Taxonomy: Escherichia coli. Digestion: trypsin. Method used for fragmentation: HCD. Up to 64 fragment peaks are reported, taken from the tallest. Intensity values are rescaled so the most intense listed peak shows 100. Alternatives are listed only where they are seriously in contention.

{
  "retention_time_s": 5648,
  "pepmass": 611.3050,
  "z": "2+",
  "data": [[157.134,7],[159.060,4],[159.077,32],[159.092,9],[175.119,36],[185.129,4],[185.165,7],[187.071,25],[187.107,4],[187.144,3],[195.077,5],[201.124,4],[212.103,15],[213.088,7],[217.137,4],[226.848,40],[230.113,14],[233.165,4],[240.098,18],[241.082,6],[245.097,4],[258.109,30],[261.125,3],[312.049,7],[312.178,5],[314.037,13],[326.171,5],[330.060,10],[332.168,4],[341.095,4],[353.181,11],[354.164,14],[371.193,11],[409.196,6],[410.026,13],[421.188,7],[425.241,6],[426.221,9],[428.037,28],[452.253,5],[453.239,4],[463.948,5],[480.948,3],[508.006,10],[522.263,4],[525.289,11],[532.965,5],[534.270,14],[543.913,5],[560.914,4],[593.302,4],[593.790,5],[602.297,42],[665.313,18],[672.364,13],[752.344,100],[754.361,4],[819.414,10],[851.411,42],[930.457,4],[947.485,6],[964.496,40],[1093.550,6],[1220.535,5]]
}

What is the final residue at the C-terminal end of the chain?
R, that is, arginine.

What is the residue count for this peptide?
It contains 10 residues.

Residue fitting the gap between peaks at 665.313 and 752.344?
The residue mass of serine (S) is 87.032, which matches the gap of 87.031.

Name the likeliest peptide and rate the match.
QELVSMLMDR, confident

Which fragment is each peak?
- 175.12: y1
- 187.11: internal VS
- 230.11: a2
- 240.10: b2-H2O
- 241.08: b2-NH3
- 258.11: b2
- 353.18: b3-H2O
- 354.16: b3-NH3
- 371.19: b3
- 421.19: y3
- 452.25: b4-H2O
- 453.24: b4-NH3
- 534.27: y4
- 602.30: precursor-H2O++
- 665.31: y5
- 752.34: y6
- 851.41: y7
- 964.50: y8

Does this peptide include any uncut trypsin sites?
None were missed.

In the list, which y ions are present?
y1, y3, y4, y5, y6, y7 and y8.

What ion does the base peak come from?
The signal at m/z 752.344 is annotated y6: the last 6 residues (SMLMDR), charge 1+.